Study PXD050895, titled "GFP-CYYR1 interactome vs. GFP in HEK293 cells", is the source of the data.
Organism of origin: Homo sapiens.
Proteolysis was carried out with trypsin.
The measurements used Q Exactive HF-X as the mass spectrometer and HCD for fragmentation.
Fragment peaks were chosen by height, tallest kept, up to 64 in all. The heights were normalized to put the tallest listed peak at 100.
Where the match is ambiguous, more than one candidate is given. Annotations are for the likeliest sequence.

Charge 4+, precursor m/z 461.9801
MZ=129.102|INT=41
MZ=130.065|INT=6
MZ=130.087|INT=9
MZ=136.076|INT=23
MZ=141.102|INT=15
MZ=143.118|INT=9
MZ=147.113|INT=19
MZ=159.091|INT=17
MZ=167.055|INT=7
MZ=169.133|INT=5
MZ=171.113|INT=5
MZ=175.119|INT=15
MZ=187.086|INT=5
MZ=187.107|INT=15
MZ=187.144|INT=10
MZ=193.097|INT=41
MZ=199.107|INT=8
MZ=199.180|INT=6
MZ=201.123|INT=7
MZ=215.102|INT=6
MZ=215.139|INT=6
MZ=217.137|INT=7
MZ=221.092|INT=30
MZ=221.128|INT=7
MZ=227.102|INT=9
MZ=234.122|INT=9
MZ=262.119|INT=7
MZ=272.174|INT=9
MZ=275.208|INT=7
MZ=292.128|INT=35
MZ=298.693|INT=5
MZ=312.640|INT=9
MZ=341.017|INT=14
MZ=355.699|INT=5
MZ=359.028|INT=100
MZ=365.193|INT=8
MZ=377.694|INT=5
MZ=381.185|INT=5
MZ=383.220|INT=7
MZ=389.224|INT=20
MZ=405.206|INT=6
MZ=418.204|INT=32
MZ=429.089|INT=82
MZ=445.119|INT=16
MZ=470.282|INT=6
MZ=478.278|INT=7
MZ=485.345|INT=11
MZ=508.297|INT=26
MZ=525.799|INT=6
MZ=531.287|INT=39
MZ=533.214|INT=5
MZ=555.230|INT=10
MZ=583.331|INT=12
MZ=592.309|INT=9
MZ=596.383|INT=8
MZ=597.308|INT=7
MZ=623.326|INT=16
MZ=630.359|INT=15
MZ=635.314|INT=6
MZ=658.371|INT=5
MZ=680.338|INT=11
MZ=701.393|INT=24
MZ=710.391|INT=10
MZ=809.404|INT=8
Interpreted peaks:
147.113: y(1) +K
596.383: y(5)
298.693: y(5)++
470.282: y(8)++ +TLE
583.331: y(10)++ +PE
389.224: y(10)+++
262.119: b(2) +NF
129.102: y(1)-H2O
130.087: y(1)-NH3
525.799: y(9)-H2O++
234.122: a(2)
Match: NFEDSSPETLEAHKIK
Confidence: 90%
Modified residues: none | Calculated monoisotopic mass: 1843.8952 Da | Precursor mass error: -2.1 ppm | Backbone bonds with an ion: 5 of 15 | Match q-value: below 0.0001 | Protein match: Importin-11 (IPO11, Q9UI26) | Location: 338-353 | Organism: Homo sapiens | Observed mass: 1843.891 Da | Residues the ladder does not order: N1-F2, E3-S6, P7-E8, T9-E11, A12-I15